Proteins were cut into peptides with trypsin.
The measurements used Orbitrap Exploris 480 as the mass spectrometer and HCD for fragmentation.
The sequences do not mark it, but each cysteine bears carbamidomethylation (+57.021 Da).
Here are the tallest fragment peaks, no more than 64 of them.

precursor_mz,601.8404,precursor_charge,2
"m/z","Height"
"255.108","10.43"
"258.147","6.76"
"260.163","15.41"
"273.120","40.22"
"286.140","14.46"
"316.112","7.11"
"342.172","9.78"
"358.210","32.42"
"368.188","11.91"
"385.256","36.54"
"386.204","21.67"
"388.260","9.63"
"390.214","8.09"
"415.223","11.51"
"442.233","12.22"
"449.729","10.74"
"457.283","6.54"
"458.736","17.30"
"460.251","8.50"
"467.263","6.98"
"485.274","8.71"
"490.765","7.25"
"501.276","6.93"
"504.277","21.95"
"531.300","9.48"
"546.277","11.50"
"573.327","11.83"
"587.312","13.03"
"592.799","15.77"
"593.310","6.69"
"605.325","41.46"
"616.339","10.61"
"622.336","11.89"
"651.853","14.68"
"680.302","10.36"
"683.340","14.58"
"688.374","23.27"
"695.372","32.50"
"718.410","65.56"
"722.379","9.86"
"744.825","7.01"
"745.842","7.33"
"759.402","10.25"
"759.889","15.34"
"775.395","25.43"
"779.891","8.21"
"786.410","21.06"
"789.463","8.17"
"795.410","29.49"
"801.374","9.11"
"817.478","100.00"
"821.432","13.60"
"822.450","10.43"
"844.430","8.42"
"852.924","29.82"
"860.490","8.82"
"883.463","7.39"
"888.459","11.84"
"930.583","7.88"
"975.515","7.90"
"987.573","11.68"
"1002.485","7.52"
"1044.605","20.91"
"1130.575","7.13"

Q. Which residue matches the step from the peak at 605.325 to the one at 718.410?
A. It works out to 113.085, which fits leucine or isoleucine (L/I) (residue mass 113.084).

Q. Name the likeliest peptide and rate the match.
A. SAGGIVLTGTAAGK
Confidence: 99%
Also possible: nothing close

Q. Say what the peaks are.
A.
y6	504.277
y7	605.325
y8	718.410
y9	817.478
y12	1044.605
b4	273.120
b5	386.204
b6	485.274
y3-NH3	258.147
y7-H2O	587.312
b4-H2O	255.108
b6-H2O	467.263
a5	358.210